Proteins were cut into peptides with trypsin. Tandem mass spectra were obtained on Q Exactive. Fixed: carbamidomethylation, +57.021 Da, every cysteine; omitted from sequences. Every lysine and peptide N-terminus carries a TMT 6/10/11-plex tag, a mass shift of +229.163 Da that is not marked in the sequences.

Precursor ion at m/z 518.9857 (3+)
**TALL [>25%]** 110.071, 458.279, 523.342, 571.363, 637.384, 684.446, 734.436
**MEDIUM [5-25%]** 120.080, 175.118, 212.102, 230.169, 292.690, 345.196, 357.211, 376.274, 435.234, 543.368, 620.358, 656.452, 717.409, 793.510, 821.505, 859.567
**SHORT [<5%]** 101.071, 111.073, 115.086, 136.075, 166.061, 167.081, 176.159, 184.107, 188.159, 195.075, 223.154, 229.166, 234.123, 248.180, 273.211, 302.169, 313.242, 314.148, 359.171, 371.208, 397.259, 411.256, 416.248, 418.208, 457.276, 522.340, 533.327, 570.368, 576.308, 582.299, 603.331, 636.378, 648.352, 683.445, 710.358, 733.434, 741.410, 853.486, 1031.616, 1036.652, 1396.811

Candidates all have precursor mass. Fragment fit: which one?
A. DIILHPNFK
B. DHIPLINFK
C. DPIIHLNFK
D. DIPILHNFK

A; DIILHPNFK.

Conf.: confident
Identified fragments:
376.27 → y1
523.34 → y2
637.38 → y3
734.44 → y4
345.20 → b1
458.28 → b2
571.36 → b3
684.45 → b4
821.51 → b5
411.26 → b5(2+)
620.36 → y3-NH3
717.41 → y4-NH3
543.37 → a3
656.45 → a4
793.51 → a5
184.11 → internal PN-CO
212.10 → internal PN
359.17 → internal PNF
110.07 → imm. H
120.08 → imm. F
230.17 → whole tag
111.07 → imm. H isotope